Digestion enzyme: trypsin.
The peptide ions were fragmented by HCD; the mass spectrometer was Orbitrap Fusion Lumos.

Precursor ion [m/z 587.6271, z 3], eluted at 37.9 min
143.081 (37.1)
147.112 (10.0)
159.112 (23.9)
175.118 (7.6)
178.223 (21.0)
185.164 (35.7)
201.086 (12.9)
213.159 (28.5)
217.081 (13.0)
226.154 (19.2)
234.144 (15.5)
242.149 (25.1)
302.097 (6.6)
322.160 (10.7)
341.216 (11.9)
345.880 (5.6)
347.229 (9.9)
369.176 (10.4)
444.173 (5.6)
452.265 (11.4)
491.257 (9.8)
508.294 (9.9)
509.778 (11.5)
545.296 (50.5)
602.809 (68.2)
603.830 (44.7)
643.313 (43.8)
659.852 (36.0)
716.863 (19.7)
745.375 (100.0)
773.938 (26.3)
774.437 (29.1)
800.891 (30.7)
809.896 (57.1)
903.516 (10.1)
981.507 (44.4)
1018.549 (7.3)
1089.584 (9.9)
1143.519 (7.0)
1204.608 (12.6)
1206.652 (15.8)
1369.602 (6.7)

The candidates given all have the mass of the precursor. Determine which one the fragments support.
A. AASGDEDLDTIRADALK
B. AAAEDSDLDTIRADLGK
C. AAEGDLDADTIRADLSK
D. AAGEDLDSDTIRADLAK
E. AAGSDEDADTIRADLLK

Answer: C

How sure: high
Identified fragments:
  143.081 b2
  147.112 y1
  201.086 internal AE
  217.081 internal DT
  234.144 y2
  302.097 internal EGD
  347.229 y3
  444.173 b5
  452.265 y8++
  509.778 y9++
  545.296 y10++
  602.809 y11++
  716.863 y13++
  745.375 y14++
  800.891 y15-H2O++
  809.896 y15++
  903.516 y8
  1018.549 y9
  1089.584 y10
  1204.608 y11